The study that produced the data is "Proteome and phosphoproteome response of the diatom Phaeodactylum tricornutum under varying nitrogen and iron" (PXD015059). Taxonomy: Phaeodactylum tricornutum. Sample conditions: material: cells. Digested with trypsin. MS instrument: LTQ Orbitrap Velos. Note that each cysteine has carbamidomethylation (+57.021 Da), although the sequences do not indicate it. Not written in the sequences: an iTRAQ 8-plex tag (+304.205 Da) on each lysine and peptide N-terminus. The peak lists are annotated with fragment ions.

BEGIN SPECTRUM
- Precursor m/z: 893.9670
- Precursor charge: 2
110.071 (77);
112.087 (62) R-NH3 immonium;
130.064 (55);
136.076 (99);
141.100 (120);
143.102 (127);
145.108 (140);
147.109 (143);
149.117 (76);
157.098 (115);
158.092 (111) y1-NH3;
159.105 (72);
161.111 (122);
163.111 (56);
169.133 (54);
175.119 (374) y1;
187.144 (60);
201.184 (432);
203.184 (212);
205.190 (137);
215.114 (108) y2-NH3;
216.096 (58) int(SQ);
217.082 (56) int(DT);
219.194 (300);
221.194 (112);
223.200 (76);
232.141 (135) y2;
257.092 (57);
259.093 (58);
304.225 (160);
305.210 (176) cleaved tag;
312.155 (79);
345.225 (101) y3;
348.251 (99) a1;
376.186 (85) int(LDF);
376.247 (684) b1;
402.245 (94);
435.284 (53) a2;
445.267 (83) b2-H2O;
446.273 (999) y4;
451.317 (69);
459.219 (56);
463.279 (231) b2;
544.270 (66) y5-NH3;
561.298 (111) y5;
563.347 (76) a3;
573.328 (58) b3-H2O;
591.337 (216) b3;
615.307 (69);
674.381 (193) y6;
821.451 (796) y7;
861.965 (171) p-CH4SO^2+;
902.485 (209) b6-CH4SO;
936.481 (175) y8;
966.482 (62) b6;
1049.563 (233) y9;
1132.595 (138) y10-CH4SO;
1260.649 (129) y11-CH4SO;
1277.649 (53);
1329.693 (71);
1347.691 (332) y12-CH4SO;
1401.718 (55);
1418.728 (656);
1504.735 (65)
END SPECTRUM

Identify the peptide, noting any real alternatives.
ASQM[+15.9949]LDFLDTIGR
Confidence in the match: near certain
Other candidates: n/a

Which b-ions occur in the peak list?
b1, b2, b3 and b6.

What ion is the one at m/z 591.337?
For m/z 591.337, the assignment is b3: the first 3 residues (ASQ), charge 1+.